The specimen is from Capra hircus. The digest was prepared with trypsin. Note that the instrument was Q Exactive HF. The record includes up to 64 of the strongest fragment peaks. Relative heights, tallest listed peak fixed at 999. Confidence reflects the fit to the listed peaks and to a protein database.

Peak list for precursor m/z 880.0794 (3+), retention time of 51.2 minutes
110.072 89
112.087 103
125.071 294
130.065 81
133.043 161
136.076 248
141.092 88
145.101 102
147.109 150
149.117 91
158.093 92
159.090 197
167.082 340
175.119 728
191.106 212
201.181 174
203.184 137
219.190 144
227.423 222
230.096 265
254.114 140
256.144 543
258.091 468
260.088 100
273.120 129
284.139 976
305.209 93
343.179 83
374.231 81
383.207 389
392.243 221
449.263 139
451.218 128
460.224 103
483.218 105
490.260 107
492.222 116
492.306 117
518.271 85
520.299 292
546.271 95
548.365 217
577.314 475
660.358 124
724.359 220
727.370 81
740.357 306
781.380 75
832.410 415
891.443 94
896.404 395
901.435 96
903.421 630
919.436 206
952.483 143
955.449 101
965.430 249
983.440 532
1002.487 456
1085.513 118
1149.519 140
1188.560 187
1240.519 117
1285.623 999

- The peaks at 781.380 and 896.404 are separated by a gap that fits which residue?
  Delta = 115.024; match: aspartate (D) (residue mass 115.027).

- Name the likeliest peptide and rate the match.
  (itraq8)-SGAGM(ox)GDSPC(cam)IPWVYYSTVDR - 0.99

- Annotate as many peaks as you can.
  - imm(R-NH3), 112.087
- imm(C(cam)), 133.043
- imm(Y), 136.076
- y1-NH3, 158.093
- imm(W), 159.090
- y1, 175.119
- int. PC(cam)-CO, 230.096
- int. PW-CO, 256.144
- int. PC(cam), 258.091
- int. GDS, 260.088
- y2-NH3, 273.120
- int. PW, 284.139
- intact tag, 305.209
- int. PWV, 383.207
- b1, 392.243
- b2, 449.263
- int. YSTV, 451.218
- y4, 490.260
- a3, 492.306
- b3, 520.299
- int. PWVY, 546.271
- b4, 577.314
- b5-CH4SO, 660.358
- b5, 724.359
- y6, 740.357
- b6, 781.380
- b7-CH4SO, 832.410
- b7, 896.404
- y7, 903.421
- b8-CH4SO, 919.436
- a8, 955.449
- b8-H2O, 965.430
- b8, 983.440
- y8, 1002.487
- y9, 1188.560
- b10, 1240.519
- y10, 1285.623

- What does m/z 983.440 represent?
  m/z 983.440: b8, the first 8 residues (SGAGMGDS), charge 1+.

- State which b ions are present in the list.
  b1, b2, b3, b4, b5, b6, b7, b8 and b10.

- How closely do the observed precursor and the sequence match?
  Using the theoretical m/z of 880.0788, one obtains an error of +0.7 ppm.

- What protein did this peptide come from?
  Ceruloplasmin (CP, A0A452EK60), residues 861 to 881; number of other genes with the same peptide: 6.